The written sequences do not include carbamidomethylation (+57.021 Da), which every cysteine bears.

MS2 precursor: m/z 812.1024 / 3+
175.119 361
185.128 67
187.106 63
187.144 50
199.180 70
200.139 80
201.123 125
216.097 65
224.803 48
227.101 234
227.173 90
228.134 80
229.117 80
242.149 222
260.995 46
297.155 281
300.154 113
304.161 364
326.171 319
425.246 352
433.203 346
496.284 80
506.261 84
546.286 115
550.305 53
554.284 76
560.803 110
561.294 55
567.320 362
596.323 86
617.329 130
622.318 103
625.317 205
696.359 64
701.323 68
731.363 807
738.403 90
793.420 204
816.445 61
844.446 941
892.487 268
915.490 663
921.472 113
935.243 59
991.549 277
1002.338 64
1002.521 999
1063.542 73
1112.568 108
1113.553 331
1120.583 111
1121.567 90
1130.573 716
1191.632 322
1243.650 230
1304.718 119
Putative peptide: AAKPAQPEVVEALQSALNALEER
Confidence: 0.99
Alternative assignments: none in contention
Calculated monoisotopic mass: 2433.2864 Da
Precursor mass error: -0.4 ppm
Cleavages seen: 16 of 22
From protein: Miniconductance mechanosensitive channel MscM (mscM, P39285)
Location: 37-59
Observed mass: 2433.285 Da
Explained peaks:
y1	175.119
y2	304.161
y3	433.203
y4	546.286
y5	617.329
y6	731.363
y7	844.446
y8	915.490
y9	1002.521
y10	1130.573
y11	1243.650
b6	567.320
b8	793.420
b9	892.487
b10	991.549
b10²⁺	496.284
b11²⁺	560.803
b12	1191.632
b12²⁺	596.323
b13	1304.718
y10-H2O	1112.568
y10-NH3	1113.553
b6-NH3	550.305
internal AL	185.128
internal AK	200.139
internal EV-CO	201.123
internal QS	216.097
internal PE	227.101
internal LN	228.134
internal EV	229.117
internal LQ	242.149
internal PAQ	297.155
internal VEA	300.154
internal PEV	326.171
internal PEVVE	554.284
internal PAQPEV	622.318
internal PEVVEA	625.317

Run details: In terms of species, the sample is from Escherichia coli. Sample details: strain: K-12; material: cell pellet; medium: M9 minimal medium with glucose. Proteins were proteolysed with trypsin. Acquisition: HCD on Q Exactive Plus.